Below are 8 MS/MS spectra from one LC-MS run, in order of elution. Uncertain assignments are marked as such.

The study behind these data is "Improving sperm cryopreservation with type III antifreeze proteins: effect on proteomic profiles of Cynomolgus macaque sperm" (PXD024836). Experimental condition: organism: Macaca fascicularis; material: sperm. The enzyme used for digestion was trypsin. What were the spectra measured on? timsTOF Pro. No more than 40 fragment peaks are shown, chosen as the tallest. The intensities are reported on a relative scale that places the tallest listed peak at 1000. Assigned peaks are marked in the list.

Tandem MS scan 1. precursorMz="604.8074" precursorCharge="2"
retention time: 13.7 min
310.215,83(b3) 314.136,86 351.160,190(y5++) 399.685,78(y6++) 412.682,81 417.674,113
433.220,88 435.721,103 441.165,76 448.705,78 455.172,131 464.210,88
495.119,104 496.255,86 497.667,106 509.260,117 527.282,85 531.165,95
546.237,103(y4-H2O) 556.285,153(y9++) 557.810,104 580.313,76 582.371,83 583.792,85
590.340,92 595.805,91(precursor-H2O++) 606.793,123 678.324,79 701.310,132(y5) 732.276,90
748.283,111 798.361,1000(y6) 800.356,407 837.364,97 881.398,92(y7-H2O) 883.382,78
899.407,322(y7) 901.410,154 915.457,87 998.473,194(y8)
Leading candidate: PLVTPHTQC[Carbamidomethyl]R
Conf.: 99%
Lower-ranked matches: nothing close
Molecular formula: C51H85N17O15S

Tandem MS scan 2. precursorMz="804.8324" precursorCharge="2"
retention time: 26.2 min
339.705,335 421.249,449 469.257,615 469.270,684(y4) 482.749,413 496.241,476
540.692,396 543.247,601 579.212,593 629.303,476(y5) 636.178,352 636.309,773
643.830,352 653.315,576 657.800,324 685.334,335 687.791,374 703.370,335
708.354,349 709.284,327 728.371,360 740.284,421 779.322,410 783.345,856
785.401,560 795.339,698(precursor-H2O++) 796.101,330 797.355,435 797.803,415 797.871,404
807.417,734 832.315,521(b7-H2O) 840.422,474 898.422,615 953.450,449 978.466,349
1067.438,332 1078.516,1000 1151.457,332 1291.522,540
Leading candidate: WMN[Deamidated]GSC[Carbamidomethyl]IEC[Carbamidomethyl]PPQK selected as M+1
Conf.: 55%
Lower-ranked matches: something unlisted (45%)

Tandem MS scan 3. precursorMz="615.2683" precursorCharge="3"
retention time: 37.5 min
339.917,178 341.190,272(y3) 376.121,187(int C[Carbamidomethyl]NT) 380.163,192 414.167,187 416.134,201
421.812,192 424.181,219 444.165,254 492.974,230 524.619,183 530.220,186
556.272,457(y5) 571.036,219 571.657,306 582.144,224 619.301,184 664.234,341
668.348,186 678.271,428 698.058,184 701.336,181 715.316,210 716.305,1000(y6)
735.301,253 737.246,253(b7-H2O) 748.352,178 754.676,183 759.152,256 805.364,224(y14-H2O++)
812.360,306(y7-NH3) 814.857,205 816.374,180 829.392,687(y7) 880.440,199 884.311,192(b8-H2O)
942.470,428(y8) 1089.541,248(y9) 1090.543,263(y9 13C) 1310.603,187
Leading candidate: N[Deamidated]TYGTGC[Carbamidomethyl]FLLC[Carbamidomethyl]NTGHK
Conf.: 55%
Lower-ranked matches: something unlisted (45%)

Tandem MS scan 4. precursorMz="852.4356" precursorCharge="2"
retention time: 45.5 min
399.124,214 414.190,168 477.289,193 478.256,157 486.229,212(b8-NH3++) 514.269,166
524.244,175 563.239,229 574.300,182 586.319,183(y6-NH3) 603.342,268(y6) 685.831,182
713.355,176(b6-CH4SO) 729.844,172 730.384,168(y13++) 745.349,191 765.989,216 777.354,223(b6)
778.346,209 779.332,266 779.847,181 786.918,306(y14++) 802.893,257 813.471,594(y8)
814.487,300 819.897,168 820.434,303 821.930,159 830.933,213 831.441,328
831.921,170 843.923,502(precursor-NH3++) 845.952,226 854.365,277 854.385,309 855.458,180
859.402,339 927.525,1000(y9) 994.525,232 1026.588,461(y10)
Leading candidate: MLDM[Oxidation]K[Carbamyl]VNPIQGLASK
Conf.: 35%
Lower-ranked matches: something unlisted (65%)

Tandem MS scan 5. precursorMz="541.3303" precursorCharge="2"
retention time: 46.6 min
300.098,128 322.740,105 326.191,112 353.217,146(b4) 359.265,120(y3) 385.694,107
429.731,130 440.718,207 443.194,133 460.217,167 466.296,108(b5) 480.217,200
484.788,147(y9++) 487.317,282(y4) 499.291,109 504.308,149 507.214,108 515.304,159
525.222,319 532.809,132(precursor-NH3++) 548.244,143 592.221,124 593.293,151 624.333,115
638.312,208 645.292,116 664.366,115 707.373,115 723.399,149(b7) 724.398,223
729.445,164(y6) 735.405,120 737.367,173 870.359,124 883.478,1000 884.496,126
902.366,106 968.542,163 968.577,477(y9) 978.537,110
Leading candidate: LIS[Dehydrated]GLEQLVK
Conf.: 85%
Lower-ranked matches: something unlisted (15%)
Molecular formula: C50H88N12O14

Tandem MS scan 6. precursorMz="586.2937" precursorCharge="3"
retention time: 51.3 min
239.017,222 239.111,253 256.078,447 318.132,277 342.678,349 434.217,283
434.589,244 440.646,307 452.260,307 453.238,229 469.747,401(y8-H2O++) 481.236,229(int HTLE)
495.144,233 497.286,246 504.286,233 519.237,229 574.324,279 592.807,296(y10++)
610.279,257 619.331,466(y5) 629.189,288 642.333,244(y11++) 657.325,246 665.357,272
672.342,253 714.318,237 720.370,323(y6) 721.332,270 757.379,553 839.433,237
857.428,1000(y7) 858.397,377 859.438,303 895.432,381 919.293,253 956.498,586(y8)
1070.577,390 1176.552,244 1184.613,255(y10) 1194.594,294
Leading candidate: MLDNVDLVHTLEETK
Conf.: 90%
Lower-ranked matches: nothing close
Molecular formula: C75H125N19O27S

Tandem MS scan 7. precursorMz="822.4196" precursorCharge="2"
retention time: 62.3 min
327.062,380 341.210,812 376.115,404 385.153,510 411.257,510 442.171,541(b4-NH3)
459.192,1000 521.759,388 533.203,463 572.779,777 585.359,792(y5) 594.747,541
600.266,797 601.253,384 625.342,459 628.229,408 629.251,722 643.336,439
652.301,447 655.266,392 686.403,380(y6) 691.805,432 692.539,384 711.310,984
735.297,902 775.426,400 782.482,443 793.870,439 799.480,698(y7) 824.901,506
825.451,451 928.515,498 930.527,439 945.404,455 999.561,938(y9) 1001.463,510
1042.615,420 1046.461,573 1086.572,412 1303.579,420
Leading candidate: ALC[Carbamidomethyl]NWAELTPEVLK
Conf.: 80%
Lower-ranked matches: something unlisted (20%)

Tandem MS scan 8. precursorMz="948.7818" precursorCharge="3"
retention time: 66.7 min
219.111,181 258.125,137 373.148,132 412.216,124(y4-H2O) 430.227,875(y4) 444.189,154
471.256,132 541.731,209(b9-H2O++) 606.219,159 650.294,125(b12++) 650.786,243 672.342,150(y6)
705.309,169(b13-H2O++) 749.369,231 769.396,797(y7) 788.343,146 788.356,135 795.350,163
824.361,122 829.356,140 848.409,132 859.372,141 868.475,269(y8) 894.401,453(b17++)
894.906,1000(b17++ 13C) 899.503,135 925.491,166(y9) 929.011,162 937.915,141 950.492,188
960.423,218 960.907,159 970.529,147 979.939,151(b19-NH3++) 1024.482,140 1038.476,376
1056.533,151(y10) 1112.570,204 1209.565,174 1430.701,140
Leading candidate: TPHC[Carbamidomethyl]FLTDQGAAQFAAAMGVPEIPGEK selected as M+1
Conf.: 25%
Lower-ranked matches: TPHC[Carbamidomethyl]FLTDQ[Deamidated]GAAQFAAAMGVPEIPGEK (15%); TPHC[Carbamidomethyl]FLTDQGAAQ[Deamidated]FAAAMGVPEIPGEK (15%); something unlisted (45%)